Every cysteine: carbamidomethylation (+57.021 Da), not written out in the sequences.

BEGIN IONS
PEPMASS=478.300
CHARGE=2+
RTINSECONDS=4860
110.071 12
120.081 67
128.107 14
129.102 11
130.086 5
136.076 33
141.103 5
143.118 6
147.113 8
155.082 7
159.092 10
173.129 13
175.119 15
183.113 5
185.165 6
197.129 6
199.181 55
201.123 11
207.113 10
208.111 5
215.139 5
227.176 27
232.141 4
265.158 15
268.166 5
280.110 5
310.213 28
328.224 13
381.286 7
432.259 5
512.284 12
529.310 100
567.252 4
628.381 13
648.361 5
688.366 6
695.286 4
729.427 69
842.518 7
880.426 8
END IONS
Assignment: LLTVPGISR
How sure: 0.99
Alternatives: none in contention
Modifications: none; Elemental formula: C43H78N12O12; Intensity explained: 64%; Backbone bonds with an ion: 6 of 8; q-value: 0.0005; Protein match: GMP synthase (glutamine-hydrolyzing) (A0A8R1WHW2)
Fragment assignments: 155.082: int(PG) | 173.129: int(TV-CO) | 175.119: y1 | 183.113: int(TV-H2O) | 197.129: int(VP) | 199.181: a2 | 201.123: int(TV) | 215.139: int(LT) | 227.176: b2 | 265.158: y5++ | 268.166: int(PGI) | 310.213: b3-H2O | 328.224: b3 | 432.259: y4 | 512.284: y5-NH3 | 529.310: y5 | 628.381: y6 | 729.427: y7 | 842.518: y8

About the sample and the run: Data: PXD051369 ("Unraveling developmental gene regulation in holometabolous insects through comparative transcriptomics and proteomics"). organism=Bombyx mori. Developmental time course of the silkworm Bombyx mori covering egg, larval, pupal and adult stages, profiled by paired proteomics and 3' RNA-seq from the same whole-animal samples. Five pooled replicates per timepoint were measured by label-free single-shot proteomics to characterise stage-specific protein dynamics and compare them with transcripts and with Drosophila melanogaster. Sample conditions: material: whole animal; time: egg, freshly laid (white); stage: egg. Proteolysis: trypsin. Fragmentation: HCD; instrument: Orbitrap Exploris 480.